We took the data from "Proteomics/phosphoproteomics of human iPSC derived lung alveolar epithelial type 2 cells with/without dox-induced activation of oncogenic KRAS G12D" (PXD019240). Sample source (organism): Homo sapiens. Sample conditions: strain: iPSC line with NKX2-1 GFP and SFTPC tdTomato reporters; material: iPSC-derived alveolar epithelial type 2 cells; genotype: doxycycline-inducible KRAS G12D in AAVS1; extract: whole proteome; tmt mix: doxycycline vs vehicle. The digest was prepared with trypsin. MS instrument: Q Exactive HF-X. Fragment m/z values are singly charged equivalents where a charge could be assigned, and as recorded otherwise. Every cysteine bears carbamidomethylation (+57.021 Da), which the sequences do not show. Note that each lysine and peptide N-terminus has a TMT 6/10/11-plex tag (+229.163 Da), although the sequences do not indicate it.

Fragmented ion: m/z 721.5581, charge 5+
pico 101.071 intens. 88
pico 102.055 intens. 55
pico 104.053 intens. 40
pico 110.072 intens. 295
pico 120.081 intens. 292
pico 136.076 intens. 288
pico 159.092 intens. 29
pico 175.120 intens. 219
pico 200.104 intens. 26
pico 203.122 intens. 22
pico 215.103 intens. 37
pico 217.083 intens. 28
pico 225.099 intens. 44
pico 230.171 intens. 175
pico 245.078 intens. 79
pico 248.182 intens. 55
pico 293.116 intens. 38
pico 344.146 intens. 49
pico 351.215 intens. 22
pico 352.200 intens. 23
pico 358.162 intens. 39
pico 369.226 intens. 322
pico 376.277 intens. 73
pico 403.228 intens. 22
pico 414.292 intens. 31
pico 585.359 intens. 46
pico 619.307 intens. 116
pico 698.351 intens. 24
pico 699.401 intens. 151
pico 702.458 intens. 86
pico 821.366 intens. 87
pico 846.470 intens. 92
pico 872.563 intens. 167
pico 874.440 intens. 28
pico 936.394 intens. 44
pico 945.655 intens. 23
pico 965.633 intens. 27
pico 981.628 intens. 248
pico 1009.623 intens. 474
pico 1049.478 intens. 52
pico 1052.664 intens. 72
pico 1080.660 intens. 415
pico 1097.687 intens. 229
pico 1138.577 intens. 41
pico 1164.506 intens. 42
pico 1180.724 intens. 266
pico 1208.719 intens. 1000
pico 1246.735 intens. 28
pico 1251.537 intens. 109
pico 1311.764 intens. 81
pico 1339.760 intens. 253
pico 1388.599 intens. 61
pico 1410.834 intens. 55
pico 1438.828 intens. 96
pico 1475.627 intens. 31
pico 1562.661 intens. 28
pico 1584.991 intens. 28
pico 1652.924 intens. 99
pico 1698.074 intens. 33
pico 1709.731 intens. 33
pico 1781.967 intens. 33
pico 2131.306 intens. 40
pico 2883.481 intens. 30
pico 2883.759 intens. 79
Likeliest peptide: KDLGHAQMVVDELFSSHSDLDSDSELDR
Conf.: 0.99
Mods: only the fixed ones
Chemical formula: C147[13C]8H245N39[15N]2O55S
Bonds covered: 21 of 27
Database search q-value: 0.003
Protein match: Nuclear pore complex protein Nup133 (NUP133, Q8WUM0)
Taxon: Homo sapiens
Precursor neutral mass: 3602.754 Da
Peak annotations: immonium Q at 101.071, immonium E at 102.055, immonium M at 104.053, immonium H at 110.072, immonium F at 120.081, y1 at 175.120, AQ internal at 200.104, VD internal at 215.103, SE internal at 217.083, SH internal at 225.099, tag ion at 230.171, DE internal at 245.078, VDE internal at 344.146, DEL internal at 358.162, y3 at 403.228, y5 at 619.307, b2 at 702.458, y7 at 821.366, b4 at 872.563, y8 at 936.394, a5 at 981.628, b5 at 1009.623, y9 at 1049.478, a6 at 1052.664, b6 at 1080.660, y10 at 1164.506, a7 at 1180.724, b7 at 1208.719, y11 at 1251.537, a8 at 1311.764, b8 at 1339.760, y12 at 1388.599, a9 at 1410.834, b9 at 1438.828, y13 at 1475.627, y14 at 1562.661, b11 at 1652.924, y15 at 1709.731, b12 at 1781.967